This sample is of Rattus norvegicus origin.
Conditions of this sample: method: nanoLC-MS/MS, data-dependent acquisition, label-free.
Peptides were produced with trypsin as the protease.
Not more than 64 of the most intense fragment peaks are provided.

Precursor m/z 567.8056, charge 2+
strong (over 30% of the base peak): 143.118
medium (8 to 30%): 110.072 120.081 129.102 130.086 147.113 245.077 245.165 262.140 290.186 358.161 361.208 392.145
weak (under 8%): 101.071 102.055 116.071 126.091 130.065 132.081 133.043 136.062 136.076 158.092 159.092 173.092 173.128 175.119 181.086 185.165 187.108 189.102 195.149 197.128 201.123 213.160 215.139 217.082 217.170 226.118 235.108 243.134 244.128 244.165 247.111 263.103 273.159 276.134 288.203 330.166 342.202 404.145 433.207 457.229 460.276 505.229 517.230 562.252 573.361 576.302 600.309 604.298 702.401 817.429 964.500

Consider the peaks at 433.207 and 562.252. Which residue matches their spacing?
The separation is 129.045, consistent with glutamate (E) at residue mass 129.043.

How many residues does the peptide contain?
The peptide is 9 residues long.

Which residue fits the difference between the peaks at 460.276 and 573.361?
With a residue mass of 113.084, leucine or isoleucine (L/I) matches the gap of 113.085.

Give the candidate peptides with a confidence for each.
- [Carbamidomethyl]-LFDELVVDK (0.90)

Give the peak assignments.
a1 (143.12), immonium F (120.08), int(DEL) (358.16), y1-H2O (129.10), int(DE) (245.08), y2 (262.14), a2 (290.19), y3 (361.21), y1 (147.11), int(FDE) (392.15), y1-NH3 (130.09), int(DELV) (457.23), y7 (817.43), int(FDEL) (505.23), int(FD) (263.10), y4 (460.28), immonium E (102.06), int(LV-CO) (185.17), int(EL) (243.13), int(LV) (213.16), y8 (964.50), y6 (702.40), b3 (433.21), b4 (562.25), int(DE-CO) (217.08), y5 (573.36), int(EL-CO) (215.14), y2-H2O (244.13), int(FD-CO) (235.11), int(ELV) (342.20)

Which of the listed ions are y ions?
y1, y2, y3, y4, y5, y6, y7 and y8.

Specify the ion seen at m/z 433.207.
The peak at m/z 433.207 comes from b3, that is, the first 3 residues (LFD), charge 1+.

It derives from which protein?
Alpha-1-inhibitor 3 (A1i3, P14046), residues 73 to 81; number of other genes with the same peptide: 3.

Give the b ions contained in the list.
b3 and b4.